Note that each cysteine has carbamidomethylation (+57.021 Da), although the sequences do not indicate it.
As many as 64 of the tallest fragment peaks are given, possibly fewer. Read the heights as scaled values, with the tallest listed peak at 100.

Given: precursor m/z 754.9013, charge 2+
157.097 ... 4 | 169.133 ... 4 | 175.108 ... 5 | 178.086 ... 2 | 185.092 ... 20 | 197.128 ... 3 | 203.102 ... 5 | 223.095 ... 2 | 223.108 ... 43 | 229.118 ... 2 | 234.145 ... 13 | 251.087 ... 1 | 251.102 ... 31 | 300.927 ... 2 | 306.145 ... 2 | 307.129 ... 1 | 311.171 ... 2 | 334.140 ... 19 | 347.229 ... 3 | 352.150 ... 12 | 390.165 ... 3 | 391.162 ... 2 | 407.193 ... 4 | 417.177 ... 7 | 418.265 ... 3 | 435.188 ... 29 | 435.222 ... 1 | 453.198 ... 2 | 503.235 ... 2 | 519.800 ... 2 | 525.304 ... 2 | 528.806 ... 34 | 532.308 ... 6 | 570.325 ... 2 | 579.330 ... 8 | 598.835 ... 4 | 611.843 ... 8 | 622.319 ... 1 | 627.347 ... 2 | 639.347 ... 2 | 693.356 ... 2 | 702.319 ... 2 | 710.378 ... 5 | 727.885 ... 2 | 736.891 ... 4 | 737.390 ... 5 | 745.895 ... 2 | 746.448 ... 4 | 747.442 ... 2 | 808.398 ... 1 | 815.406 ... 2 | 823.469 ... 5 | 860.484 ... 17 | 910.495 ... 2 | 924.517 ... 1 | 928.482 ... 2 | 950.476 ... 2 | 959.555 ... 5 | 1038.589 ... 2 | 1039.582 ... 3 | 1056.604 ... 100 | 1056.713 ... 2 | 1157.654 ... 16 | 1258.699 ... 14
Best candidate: SYTTPVNK[+86.0368]NAISK [0.90]
Modified residues: hydroxyisobutyrylation on K8
Mass error: -0.1 ppm
Explained intensity: 83%
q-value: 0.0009
Precursor neutral mass: 1507.788 Da
Fragment ions: [(169.133, "internal-PV-28"), (175.108, "internal-TT-28"), (185.092, "internal-TT-18"), (197.128, "internal-PV"), (203.102, "internal-TT"), (223.108, "a(2)"), (234.145, "y(2)"), (251.102, "b(2)"), (311.171, "internal-PVN"), (334.140, "b(3)-18"), (347.229, "y(3)"), (352.150, "b(3)"), (418.265, "y(4)"), (435.188, "b(4)-18"), (453.198, "b(4)"), (519.800, "y(9)-18^2"), (525.304, "internal-PVNK[+86.0368]"), (528.806, "y(9)^2"), (532.308, "y(5)"), (570.325, "y(10)-18^2"), (579.330, "y(10)^2"), (639.347, "internal-PVNK[+86.0368]N"), (710.378, "internal-PVNK[+86.0368]NA"), (745.895, "precursor-18^2"), (860.484, "y(7)"), (959.555, "y(8)"), (1038.589, "y(9)-18"), (1039.582, "y(9)-17"), (1056.604, "y(9)"), (1157.654, "y(10)"), (1258.699, "y(11)")]

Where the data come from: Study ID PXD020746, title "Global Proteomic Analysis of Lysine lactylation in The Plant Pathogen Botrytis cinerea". Proteome-wide survey of lysine lactylation in the necrotrophic plant pathogen Botrytis cinerea. Mycelial proteins from a pooled set of cultures were digested, lactylated peptides were enriched with a pan anti-lactyllysine antibody and identified by LC-MS/MS; there is no comparison between conditions. Sample conditions: organism: Botrytis cinerea; strain: B05.10; material: mycelium; genotype: wild type; medium: YEPD; extract: anti-lactyllysine enriched tryptic peptides. The digesting enzyme was trypsin. For these measurements the instrument was Q Exactive HF and fragmentation was done by HCD.